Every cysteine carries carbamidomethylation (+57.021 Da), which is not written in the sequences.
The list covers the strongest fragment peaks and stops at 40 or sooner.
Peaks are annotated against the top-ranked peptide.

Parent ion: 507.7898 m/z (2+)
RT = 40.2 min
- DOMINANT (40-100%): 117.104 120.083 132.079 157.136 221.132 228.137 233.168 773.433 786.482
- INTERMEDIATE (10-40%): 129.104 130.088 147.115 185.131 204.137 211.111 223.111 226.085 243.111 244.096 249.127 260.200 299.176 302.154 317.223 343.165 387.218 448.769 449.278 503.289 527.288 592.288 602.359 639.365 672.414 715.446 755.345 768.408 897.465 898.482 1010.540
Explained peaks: {"y1": 147.115, "y2": 204.137, "y3": 317.223, "y6": 672.414, "b2": 244.096, "b3": 343.165, "y1-H2O": 129.104, "y1-NH3": 130.088, "b2-H2O": 226.085}
Interpretation: ENVNQLLGK
ID confidence: 90%
Precursor mass error: +14.3 ppm | Explained intensity: 15% | Backbone bonds with an ion: 5 of 8 | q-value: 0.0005
Probable second peptide in the scan: VQAIVNELK [z=2] - b2 228.137, y2 260.200, b3 299.176, y4 503.289, y5 602.359, y6 715.446, y7 786.482

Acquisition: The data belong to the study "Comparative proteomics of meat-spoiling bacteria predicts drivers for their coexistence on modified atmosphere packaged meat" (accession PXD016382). Sample details: material: bacterial cells; medium: meat simulation medium; time: exponential growth phase. The protein sample was treated with trypsin for digestion. Fragmentation by HCD; spectra measured on Q Exactive HF-X.